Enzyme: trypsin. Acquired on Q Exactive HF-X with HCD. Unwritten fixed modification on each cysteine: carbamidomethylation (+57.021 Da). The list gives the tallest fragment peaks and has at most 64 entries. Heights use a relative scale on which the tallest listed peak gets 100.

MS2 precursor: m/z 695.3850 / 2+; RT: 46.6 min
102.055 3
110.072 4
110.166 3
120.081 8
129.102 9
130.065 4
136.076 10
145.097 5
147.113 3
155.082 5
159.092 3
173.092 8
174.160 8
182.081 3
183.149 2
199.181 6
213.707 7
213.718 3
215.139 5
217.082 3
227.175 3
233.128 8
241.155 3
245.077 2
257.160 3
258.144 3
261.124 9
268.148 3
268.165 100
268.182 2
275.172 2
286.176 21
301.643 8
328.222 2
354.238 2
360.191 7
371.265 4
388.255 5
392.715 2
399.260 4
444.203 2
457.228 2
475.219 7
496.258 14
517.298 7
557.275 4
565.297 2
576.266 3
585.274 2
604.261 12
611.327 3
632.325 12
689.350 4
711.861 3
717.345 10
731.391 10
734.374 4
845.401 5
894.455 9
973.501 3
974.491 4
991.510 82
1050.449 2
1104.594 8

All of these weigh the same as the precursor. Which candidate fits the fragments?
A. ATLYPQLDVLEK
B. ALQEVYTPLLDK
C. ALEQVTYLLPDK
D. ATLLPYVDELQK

ATLLPYVDELQK (D).

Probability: 99%
Explained peaks: immonium E at 102.055, y1-H2O at 129.102, immonium Y at 136.076, a2 at 145.097, y1 at 147.113, b2-H2O at 155.082, b2 at 173.092, int. LL-CO at 199.181, int. TL at 215.139, int. DE-CO at 217.082, int. LL at 227.175, int. PY-CO at 233.128, int. DE at 245.077, y2-H2O at 257.160, y2-NH3 at 258.144, int. PY at 261.124, b3-H2O at 268.165, y2 at 275.172, b3 at 286.176, int. TLL at 328.222, int. PYV at 360.191, a4 at 371.265, y3 at 388.255, b4 at 399.260, int. VDEL at 457.228, int. PYVD at 475.219, y8 2+ at 496.258, y4 at 517.298, int. PYVDE at 604.261, y5 at 632.325, int. PYVDEL at 717.345, y6 at 731.391, y7 at 894.455, y8-H2O at 973.501, y8-NH3 at 974.491, y8 at 991.510, y9 at 1104.594